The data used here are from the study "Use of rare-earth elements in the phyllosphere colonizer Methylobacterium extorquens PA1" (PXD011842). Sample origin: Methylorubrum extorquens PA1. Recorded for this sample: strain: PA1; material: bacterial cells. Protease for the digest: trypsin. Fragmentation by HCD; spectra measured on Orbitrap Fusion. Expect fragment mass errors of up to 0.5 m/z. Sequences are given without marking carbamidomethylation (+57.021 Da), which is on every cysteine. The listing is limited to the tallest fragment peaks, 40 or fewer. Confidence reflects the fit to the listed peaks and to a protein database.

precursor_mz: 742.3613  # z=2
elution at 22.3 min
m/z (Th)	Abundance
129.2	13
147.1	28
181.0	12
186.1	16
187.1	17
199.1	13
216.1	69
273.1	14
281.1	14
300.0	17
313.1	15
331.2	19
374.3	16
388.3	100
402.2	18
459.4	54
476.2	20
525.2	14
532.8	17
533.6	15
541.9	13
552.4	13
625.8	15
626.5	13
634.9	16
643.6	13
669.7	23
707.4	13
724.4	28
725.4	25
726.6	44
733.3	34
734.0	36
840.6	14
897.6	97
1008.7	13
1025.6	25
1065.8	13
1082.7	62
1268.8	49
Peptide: SQGEGQGNGPLAGPSK
Est. probability: 0.99
Modified residues: none
Chemical formula: C60H98N20O24
Mass error: +1.2 ppm
Intensity explained: 71%
Cleavages seen: 10 of 15
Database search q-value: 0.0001
From protein: Lipopolysaccharide biosynthesis protein (KEC54_10505, A0AAX3WKA7)
Position in protein: 606-621
Protein's organism: Methylorubrum extorquens
Neutral mass: 1482.708 Da
Residues whose order the peaks leave open: S1-Q2, G5-Q6, P10-A12, P14-S15
Marked peaks: y(4) = 388.3, y(10) = 897.6, b(2) = 216.1, y(12) = 1082.7, y(5) or b(5) = 459.4, y(14) = 1268.8, y(8) = 726.6, precursor-H2O++ = 733.3, y(1) = 147.1, b(11) or y(11) = 1025.6, y(7) = 669.7, y(3) = 331.2, b(4) = 402.2, y(14)++ = 634.9, a(4) = 374.3, b(3) = 273.1, y(9) = 840.6, b(2)-NH3 = 199.1, y(1)-H2O = 129.2, y(12)++ = 541.9, y(11)-NH3 or b(11)-NH3 = 1008.7, b(7)-H2O = 626.5